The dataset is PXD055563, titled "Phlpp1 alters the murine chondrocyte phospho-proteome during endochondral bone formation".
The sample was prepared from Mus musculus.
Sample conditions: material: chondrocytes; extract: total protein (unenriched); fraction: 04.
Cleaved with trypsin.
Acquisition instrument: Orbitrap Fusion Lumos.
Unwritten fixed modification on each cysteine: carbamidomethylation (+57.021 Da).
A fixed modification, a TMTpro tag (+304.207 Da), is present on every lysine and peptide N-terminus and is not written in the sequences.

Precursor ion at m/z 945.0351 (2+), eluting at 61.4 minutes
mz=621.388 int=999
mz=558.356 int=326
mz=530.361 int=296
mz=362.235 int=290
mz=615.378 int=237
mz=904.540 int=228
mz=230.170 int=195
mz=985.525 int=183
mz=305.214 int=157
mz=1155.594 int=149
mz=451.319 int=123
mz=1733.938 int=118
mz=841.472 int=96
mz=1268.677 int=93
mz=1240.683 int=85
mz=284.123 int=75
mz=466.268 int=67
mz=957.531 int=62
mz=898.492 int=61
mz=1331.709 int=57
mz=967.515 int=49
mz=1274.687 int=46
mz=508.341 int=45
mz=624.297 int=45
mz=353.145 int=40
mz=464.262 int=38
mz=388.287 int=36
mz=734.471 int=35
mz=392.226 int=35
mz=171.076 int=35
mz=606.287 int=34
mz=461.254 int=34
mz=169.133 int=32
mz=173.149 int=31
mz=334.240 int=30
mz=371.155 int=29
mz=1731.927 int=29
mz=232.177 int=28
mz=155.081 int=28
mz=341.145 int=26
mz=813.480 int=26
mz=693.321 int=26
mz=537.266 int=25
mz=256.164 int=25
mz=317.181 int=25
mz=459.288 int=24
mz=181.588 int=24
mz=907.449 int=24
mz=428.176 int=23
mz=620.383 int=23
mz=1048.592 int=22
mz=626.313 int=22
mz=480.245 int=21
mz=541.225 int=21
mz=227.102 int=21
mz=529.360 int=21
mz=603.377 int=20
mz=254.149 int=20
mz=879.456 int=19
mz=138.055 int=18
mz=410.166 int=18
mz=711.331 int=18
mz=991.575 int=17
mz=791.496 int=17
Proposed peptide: GPVGPEGSP(ox)GIP(ox)GK (confidence 0.90)
Formula: C71[13C]14H139N17[15N]4O26
Theoretical neutral mass: 1888.0551 Da
Bonds covered: 12 of 13
Protein: Collagen alpha-1(IX) chain (Col9a1, Q05722)
Location: 628-641
Organism: Mus musculus
Order taken from the database: P5-E6
Matched peaks: y3 (621.388), b3 (558.356), a3 (530.361), b1 (362.235), b4 (615.378), y6 (904.540), b8 (985.525), whole tag (305.214), b10 (1155.594), y1 (451.319), b6 (841.472), b11 (1268.677), a11 (1240.683), int. GPE (284.123), a8 (957.531), b7 (898.492), y11 (1331.709), b8-H2O (967.515), y10 (1274.687), y2 (508.341), y4 (734.471), int. P(ox)G (171.076), a1 (334.240), int. PEGS (371.155), int. GP (155.081), int. GPEG (341.145), a6 (813.480), int. PVGPEG (537.266), b2 (459.288), y8 (1048.592), int. PVGPE (480.245), int. PEGSP(ox)G (541.225), int. PE (227.102), y3-H2O (603.377), int. PVG (254.149), y7 (991.575), y5 (791.496)